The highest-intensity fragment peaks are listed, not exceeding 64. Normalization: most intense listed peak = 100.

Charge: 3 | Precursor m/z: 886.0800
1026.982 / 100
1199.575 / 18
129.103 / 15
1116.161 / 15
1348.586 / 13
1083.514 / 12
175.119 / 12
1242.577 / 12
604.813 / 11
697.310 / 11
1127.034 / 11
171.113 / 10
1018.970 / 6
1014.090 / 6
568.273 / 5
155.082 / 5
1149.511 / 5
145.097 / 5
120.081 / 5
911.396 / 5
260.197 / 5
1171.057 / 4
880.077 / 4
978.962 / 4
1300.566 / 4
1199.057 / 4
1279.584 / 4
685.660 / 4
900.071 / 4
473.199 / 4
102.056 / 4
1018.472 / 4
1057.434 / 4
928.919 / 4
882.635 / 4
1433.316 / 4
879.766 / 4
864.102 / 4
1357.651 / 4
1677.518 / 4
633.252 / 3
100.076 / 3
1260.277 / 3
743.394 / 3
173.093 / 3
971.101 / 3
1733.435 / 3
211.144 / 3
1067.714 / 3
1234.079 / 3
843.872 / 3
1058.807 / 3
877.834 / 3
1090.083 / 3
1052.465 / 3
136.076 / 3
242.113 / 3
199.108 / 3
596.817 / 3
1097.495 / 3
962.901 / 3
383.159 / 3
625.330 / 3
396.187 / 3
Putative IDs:
#1 ATSGSSLPVGINRQDFDVDC(cam)YAQR - fairly high
Modified residues: carbamidomethylation on C20
Chemical formula: C111H174N34O40S
Calculated mass: 2655.2347 Da
Mass error: -6.2 ppm
Explained intensity: 53%
Bond coverage: 10 of 23
Interpreted peaks:
ion	m/z
imm F	120.081
imm Y	136.076
a2	145.097
b2-H2O	155.082
internal GI	171.113
b2	173.093
y1	175.119
internal LP	211.144
b3-H2O	242.113
b6-H2O	473.199
y5	697.310
y13++	843.872
prec-H2O+++	880.077
y7	911.396
y15++	928.919
y17-NH3++	1018.472
y17-NH3++ M+1	1018.970
y17++	1026.982
y18++	1083.514
y19++	1127.034
y21++	1199.057
y22-NH3++	1234.079
y22++	1242.577

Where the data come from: The sample was sourced from Homo sapiens. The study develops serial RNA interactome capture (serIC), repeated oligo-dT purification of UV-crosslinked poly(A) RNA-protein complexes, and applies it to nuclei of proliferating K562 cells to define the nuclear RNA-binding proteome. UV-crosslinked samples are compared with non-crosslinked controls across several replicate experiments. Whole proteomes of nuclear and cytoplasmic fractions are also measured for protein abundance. Sample conditions: strain: K562; material: cytoplasmic fraction; extract: total protein; method: nanoLC-MS/MS Q Exactive Plus, data-dependent. The protein sample was treated with trypsin for digestion. Fragmented by HCD.